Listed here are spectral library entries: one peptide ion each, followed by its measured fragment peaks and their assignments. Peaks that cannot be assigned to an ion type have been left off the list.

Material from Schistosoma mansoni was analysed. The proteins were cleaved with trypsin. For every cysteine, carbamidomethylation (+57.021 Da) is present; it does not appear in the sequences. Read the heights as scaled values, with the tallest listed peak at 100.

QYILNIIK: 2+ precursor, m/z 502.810
84.045 9 Imm-Q-17
84.081 11 Imm-K-17
86.097 100 Imm-L/I
87.055 3 Imm-N
101.071 7 a1
129.102 11 y1-18
130.086 9 y1-17
136.076 20 Imm-Y
147.113 13 y1
199.180 5 int IL-28
200.139 4 int LN-28
227.175 3 int IL
228.134 15 int LN
260.196 8 y2
264.133 5 a2
274.118 6 b2-18
341.219 14 int ILN
373.281 2 y3
387.202 3 b3-18
388.183 2 b3-17
454.301 3 int ILNI
487.323 4 y4
500.285 3 b4-18
600.406 6 y5
614.329 14 b5-18
713.489 3 y6
727.417 3 b6-18
How sure: 99%

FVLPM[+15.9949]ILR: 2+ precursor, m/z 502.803
70.066 31 Imm-P
72.081 37 Imm-V
86.097 100 Imm-L/I
112.087 2 Imm-R-17
120.081 99 Imm-F
158.092 3 y1-17
175.119 21 y1
219.149 80 a2
245.095 4 int PM[+15.9949]
247.144 34 b2
288.203 8 y2
401.285 6 y3
484.326 9 y4-64
548.322 5 y4
581.376 81 y5-64
645.374 62 y5
694.460 35 y6-64
758.454 7 y6
793.532 3 y7-64
How sure: 99%

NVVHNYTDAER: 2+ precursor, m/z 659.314
102.055 26 Imm-E
110.071 90 Imm-H
136.076 73 Imm-Y
158.092 16 y1-17
175.118 100 y1
186.123 63 a2
214.118 38 b2
375.198 32 y3
754.336 26 y6
868.379 63 y7
1005.438 81 y8
1104.509 24 y9
How sure: 99%

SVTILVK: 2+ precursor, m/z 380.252
60.045 8 a1
72.081 47 Imm-V
74.061 4 Imm-T
84.081 9 Imm-K-17
86.097 100 Imm-L/I
129.102 16 y1-18
130.086 8 y1-17
147.112 19 y1
159.113 84 a2
173.128 7 int VT-28
185.165 4 int LV-28
187.108 10 b2
187.144 18 int TI-28
197.128 14 int TI-18
201.123 5 int VT
213.160 2 int LV
215.139 41 int TI
228.170 2 y2-18
246.180 12 y2
270.144 2 b3-18
328.222 17 y6-17^2
359.264 11 y3
472.349 2 y4
573.396 9 y5
How sure: 99%